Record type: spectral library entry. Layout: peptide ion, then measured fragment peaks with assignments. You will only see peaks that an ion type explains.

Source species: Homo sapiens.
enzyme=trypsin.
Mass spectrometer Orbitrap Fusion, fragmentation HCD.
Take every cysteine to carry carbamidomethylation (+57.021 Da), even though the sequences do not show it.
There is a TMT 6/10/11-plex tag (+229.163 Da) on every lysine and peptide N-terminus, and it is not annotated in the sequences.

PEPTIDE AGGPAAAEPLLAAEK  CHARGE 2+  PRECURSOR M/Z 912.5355
230.170   1.00 cleaved tag
273.213   0.09 a1
301.207   0.12 b1
358.227   0.11 b2
376.275   0.42 y1
415.248   0.12 b3
505.315   0.19 y2
576.360   0.14 y3
583.338   0.19 b5
626.379   0.11 a6
647.386   0.15 y4
654.376   0.33 b6
725.414   0.16 b7
854.455   0.41 b8
970.618   0.32 y7
1064.590   0.09 b10
Estimated probability: 99%

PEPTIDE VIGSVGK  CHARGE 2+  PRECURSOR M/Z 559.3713
230.170   1.00 cleaved tag
301.243   0.39 a1
329.239   0.44 b1
376.277   0.12 y1
433.295   0.26 y2
442.325   0.17 b2
499.342   0.08 b3
532.364   0.06 y3
586.376   0.11 b4
619.387   0.10 y4
676.427   0.27 y5
685.442   0.07 b5
742.468   0.03 b6
Estimated probability: 99%